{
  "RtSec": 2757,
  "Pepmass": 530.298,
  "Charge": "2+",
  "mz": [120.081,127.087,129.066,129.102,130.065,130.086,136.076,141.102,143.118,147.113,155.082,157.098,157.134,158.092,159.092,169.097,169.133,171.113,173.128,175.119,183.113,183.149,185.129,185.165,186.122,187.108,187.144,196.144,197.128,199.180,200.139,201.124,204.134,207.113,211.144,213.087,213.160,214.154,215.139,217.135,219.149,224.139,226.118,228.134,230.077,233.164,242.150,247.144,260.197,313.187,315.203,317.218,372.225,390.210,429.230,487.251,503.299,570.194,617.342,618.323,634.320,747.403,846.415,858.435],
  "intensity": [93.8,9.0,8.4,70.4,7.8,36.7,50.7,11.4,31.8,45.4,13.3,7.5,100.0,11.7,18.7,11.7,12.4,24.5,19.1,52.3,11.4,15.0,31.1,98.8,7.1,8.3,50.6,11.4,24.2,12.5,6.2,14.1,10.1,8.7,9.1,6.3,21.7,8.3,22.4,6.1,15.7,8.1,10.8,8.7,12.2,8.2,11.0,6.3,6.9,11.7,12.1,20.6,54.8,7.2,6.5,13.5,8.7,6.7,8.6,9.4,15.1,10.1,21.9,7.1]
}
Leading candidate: ALQLFDGPAK
Match confidence: low, 50%
Alternative assignments: AIQLFDGPAK (low, 50%)
These differ only by I and L, which have the same mass.
Observed mass: 1058.581 Da
Annotated peaks (top candidate): 147.113 y1, 315.203 y3, 372.225 y4, 487.251 y5, 634.320 y6, 747.403 y7, 185.129 b2, 313.187 b3, 129.102 y1-H2O, 130.086 y1-NH3, 200.139 y2-H2O, 201.124 y2-NH3, 858.435 y8-NH3, 429.230 y8-H2O++, 157.134 a2, 226.118 int(GPA), 120.081 immonium F

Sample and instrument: Bead-beating in TEAB/NaDOC/B-PER, TCA precipitation, urea, DTT/IAA, trypsin digestion, HLB SPE; nanoLC C18 150-min gradient on Q Exactive Plus, DDA top10 HCD. The sample: organism: wastewater treatment plant microbial community; extract: total protein, tryptic peptides. Protease for the digest: trypsin. Instrument: Q Exactive Plus; fragmentation: HCD.